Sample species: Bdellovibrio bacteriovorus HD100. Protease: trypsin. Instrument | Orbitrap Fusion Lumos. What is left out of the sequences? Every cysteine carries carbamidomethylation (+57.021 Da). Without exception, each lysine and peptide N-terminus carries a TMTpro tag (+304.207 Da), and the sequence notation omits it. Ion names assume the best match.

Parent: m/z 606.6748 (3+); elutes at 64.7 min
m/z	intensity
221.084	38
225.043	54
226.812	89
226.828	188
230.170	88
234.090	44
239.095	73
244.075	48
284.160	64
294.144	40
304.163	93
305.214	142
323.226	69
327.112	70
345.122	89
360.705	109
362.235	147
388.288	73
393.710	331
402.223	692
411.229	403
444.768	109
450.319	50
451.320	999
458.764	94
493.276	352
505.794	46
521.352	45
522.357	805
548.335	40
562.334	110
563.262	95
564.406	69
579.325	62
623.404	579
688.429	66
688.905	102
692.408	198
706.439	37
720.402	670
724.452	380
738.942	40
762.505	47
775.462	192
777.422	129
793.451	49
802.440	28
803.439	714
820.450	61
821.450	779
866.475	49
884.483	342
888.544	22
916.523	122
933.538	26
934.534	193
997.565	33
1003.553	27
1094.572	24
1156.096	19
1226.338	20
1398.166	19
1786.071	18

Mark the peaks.
451.320 is y1; 522.357 is y2; 623.404 is y3; 724.452 is y4; 884.483 is y5; 997.565 is y6; 362.235 is b1; 493.276 is b2; 720.402 is b4; 821.450 is b5; 934.534 is b6; 1094.572 is b7; 706.439 is y4-18; 866.475 is y5-18; 803.439 is b5-18; 916.523 is b6-18; 579.325 is a3; 692.408 is a4; 793.451 is a5; 305.214 is intact tag

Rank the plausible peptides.
GMNITICTTAK (almost certain)

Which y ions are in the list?
y1, y2, y3, y4, y5 and y6.